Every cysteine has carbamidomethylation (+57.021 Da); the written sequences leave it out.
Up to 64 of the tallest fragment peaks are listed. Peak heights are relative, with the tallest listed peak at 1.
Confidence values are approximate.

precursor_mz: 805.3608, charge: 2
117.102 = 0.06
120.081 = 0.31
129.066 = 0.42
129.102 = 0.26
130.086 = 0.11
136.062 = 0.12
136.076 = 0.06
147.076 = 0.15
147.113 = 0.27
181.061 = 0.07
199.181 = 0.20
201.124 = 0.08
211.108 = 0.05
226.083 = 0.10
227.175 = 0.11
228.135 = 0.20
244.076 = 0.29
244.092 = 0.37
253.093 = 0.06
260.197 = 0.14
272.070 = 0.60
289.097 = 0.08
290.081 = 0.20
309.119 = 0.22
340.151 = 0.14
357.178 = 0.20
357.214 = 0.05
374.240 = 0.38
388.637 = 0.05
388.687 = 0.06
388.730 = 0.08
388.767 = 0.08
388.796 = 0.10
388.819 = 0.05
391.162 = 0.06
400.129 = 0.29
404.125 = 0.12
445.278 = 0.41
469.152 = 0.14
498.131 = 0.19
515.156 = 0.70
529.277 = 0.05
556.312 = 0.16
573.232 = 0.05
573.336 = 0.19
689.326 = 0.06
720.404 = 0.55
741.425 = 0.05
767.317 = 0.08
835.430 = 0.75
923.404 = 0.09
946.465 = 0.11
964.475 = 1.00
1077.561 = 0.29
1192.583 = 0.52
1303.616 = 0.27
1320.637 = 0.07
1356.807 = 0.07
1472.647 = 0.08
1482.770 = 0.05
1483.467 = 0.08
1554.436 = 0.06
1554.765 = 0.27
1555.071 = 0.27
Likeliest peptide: ECQDLEDFQANLK - secure
Mods: only the fixed ones
Molecular formula: C67H104N18O26S
Calculated monoisotopic mass: 1608.7090 Da
Precursor mass error: -1.2 ppm
Intensity explained: 68%
Backbone bonds with an ion: 11 of 12
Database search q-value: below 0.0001
Order not fixed by the main ion series: E1-C2
Identified fragments: imm. F at 120.081 | y1-H2O at 129.102 | y1-NH3 at 130.086 | y1 at 147.113 | internal-NL at 228.135 | internal-QD at 244.092 | y2 at 260.197 | b2-H2O at 272.070 | internal-CQ at 289.097 | b2 at 290.081 | internal-QDL at 357.178 | y3-NH3 at 357.214 | y3 at 374.240 | internal-DFQ at 391.162 | b3-H2O at 400.129 | internal-CQD at 404.125 | y4 at 445.278 | b4-H2O at 515.156 | y5-NH3 at 556.312 | y5 at 573.336 | y6 at 720.404 | y7 at 835.430 | y8-H2O at 946.465 | y8 at 964.475 | y9 at 1077.561 | y10 at 1192.583 | y11-NH3 at 1303.616 | y11 at 1320.637

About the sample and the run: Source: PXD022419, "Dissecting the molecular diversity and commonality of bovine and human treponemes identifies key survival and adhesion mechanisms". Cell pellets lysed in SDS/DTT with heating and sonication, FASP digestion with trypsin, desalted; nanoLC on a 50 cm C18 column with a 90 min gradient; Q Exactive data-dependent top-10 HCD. Protease: trypsin. Instrument for these spectra: Q Exactive.